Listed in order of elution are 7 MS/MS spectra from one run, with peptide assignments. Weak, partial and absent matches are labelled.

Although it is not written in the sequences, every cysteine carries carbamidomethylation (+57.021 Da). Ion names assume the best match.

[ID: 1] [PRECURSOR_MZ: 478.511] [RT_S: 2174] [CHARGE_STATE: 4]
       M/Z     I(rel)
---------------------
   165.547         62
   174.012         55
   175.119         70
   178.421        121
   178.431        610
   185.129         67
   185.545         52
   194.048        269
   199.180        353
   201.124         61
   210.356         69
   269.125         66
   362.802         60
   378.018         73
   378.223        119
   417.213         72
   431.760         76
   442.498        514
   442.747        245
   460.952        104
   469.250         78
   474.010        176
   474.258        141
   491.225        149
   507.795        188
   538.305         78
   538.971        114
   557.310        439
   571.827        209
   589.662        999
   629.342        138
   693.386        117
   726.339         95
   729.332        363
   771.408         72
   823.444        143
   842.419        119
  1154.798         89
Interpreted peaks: 175.119 (y1), 507.795 (y9 2+), 571.827 (y10 2+), 629.342 (y11 2+), 693.386 (y12 2+), 538.305 (y14 3+), 557.310 (y15 3+), 589.662 (y16 3+), 442.498 (y16 4+), 474.010 (parent-H2O 4+), 474.258 (parent-NH3 4+), 269.125 (int. PGN), 442.747 (y16 4+ isotope)
Possible identities:
- GSPGNIKDQPRPAFSAIR: good
PTMs: none

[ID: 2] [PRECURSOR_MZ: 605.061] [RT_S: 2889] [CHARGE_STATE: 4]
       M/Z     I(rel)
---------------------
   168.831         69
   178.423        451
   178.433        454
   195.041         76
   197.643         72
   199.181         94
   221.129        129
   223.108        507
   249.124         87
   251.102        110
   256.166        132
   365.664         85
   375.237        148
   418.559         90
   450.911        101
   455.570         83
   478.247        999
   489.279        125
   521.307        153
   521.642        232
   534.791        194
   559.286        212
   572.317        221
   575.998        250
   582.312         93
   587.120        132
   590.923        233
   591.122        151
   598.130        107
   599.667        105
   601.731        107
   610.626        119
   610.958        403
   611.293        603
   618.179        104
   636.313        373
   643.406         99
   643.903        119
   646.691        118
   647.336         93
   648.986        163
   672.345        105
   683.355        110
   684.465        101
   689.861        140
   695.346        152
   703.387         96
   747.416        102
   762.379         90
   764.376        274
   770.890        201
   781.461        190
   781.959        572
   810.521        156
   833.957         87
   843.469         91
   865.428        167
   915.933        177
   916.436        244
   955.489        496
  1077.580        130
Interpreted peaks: 375.237 (y3), 489.279 (y4), 636.313 (y5), 764.376 (y6), 249.124 (b2), 770.890 (b13 2+), 572.317 (y5-CH4SO), 762.379 (b13-NH3 2+), 221.129 (a2)
Possible identities:
- FTISRDNSKNTLYLQM[+15.9949]NSLR: good
PTMs: oxidation on M16

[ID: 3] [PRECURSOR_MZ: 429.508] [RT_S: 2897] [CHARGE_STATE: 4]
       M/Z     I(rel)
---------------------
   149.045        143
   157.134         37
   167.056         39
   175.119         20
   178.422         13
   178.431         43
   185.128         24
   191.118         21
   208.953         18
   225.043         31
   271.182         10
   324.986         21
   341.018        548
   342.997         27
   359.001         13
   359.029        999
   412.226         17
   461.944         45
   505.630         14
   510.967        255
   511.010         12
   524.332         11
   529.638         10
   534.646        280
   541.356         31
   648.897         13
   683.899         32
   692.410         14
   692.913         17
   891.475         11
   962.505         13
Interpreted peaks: 175.119 (y1), 541.356 (y4), 271.182 (y4 2+), 648.897 (y11 2+), 692.410 (y12 2+), 461.944 (y12 3+), 510.967 (y13 3+), 534.646 (y14 3+), 185.128 (b2), 524.332 (y4-NH3), 683.899 (b13-H2O 2+), 157.134 (a2), 692.913 (y12 2+ isotope)
Possible identities:
- IAFSATRTINVPLRR: firm
PTMs: none

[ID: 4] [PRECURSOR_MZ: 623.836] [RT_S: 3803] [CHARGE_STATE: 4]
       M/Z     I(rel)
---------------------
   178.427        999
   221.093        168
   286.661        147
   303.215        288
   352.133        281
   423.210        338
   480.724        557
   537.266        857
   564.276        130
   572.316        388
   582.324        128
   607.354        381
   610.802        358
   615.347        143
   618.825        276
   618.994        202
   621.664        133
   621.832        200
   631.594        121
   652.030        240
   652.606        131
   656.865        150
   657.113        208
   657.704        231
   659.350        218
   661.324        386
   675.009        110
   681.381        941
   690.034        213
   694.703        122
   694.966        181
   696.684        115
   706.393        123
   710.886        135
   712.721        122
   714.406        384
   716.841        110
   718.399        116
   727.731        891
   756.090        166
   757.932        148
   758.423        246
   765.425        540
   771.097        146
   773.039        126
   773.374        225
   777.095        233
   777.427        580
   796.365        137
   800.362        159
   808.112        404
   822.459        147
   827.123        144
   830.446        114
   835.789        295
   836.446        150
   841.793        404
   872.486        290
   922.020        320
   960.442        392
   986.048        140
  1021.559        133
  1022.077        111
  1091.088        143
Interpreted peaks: 757.932 (y13 2+), 872.486 (y15 2+), 922.020 (y16 2+), 986.048 (y17 2+), 657.704 (y17 3+), 1021.559 (y18 2+), 681.381 (y18 3+), 714.406 (y19 3+), 777.095 (y21 3+), 221.093 (b2), 352.133 (b3), 777.427 (y21 3+ isotope)
Possible identities:
- YGMVAQVTQTLKLEDTPKINSR: good
PTMs: none

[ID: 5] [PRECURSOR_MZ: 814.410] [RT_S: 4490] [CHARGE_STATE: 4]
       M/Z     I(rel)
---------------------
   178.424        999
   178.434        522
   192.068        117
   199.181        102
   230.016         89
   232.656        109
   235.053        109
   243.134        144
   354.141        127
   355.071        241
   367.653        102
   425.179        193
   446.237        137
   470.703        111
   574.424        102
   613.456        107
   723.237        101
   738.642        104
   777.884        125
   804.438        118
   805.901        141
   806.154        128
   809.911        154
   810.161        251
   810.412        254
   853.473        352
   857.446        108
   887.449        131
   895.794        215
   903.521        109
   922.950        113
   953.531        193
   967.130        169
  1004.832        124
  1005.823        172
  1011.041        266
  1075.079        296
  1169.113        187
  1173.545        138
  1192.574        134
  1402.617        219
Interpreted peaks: 853.473 (y16 2+), 953.531 (y18 2+), 1011.041 (y19 2+), 1075.079 (y20 2+), 1169.113 (y22 2+), 895.794 (y26 3+), 887.449 (b26 3+), 354.141 (b3-NH3), 425.179 (b4-NH3), 809.911 (parent-H2O 4+), 810.161 (parent-NH3 4+), 810.412 (parent-NH3 4+ isotope)
Possible identities:
- QQNAQGGFSSTQDTVVALHALSKYGAATFTR: tentative

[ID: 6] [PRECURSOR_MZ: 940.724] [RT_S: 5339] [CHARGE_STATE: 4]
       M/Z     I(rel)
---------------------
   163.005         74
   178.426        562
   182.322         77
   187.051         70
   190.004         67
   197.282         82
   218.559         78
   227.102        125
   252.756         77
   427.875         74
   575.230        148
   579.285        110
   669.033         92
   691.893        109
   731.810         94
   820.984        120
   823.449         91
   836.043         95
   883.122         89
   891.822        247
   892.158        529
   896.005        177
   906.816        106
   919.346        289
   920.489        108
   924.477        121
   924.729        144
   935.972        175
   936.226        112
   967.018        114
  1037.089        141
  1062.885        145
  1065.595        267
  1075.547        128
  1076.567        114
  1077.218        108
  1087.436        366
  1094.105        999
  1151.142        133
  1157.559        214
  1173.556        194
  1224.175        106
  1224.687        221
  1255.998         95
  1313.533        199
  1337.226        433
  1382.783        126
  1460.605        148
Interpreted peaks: 1382.783 (y12), 691.893 (y12 2+), 1037.089 (y18 2+), 1065.595 (y19 2+), 1094.105 (y20 2+), 1224.175 (y22 2+), 1337.226 (y24 2+), 891.822 (y24 3+), 575.230 (b5), 919.346 (b8), 1087.436 (b10), 1313.533 (b12), 1460.605 (b13), 936.226 (parent-H2O 4+), 227.102 (int. PE), 892.158 (y24 3+ isotope), 1224.687 (y22 2+ isotope)
Possible identities:
- YGPPCPSCPAPEFLGGPSVFLFPPKPKDTLMISR: good
PTMs: only the fixed ones

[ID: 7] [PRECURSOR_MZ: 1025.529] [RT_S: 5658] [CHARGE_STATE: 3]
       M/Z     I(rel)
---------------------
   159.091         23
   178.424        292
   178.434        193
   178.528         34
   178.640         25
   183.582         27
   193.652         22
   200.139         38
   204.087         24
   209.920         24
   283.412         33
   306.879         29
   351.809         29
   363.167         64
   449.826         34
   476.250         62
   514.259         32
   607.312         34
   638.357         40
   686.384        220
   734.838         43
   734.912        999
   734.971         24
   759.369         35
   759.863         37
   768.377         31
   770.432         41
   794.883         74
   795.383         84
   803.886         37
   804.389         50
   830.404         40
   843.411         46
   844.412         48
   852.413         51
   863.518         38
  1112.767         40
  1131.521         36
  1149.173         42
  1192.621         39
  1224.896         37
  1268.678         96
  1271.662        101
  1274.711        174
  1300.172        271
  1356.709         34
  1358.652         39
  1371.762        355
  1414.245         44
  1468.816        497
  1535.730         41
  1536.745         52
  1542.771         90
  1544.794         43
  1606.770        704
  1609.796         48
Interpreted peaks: 1274.711 (y11), 1371.762 (y12), 686.384 (y12 2+), 1468.816 (y13), 734.912 (y13 2+), 770.432 (y14 2+), 1271.662 (y22 2+), 1300.172 (y23 2+), 1356.709 (y24 2+), 363.167 (b3), 476.250 (b4), 1535.730 (b13), 1606.770 (b14), 803.886 (b14 2+), 852.413 (b15 2+), 1131.521 (b10-H2O), 759.369 (b13-H2O 2+), 759.863 (b13-NH3 2+), 1542.771 (b14-CH4SO), 794.883 (b14-H2O 2+), 843.411 (b15-H2O 2+), 607.312 (int. PPPSID), 159.091 (imm. W), 795.383 (b14-H2O 2+ isotope), 804.389 (b14 2+ isotope), 1536.745 (b13 isotope)
Possible identities:
- FTNIGPDTM[+15.9949]RVTWAPPPSIDLTNFLVR: good
PTMs: oxidation on M9

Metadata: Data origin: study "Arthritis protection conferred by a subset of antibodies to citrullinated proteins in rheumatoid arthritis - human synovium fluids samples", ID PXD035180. Sample source (organism): Homo sapiens. Conditions of this sample: material: synovial fluid, immunoprecipitated; clinical group: rheumatoid arthritis. Proteolysis: trypsin. Fragment spectra were generated by HCD and measured on Orbitrap Fusion Lumos.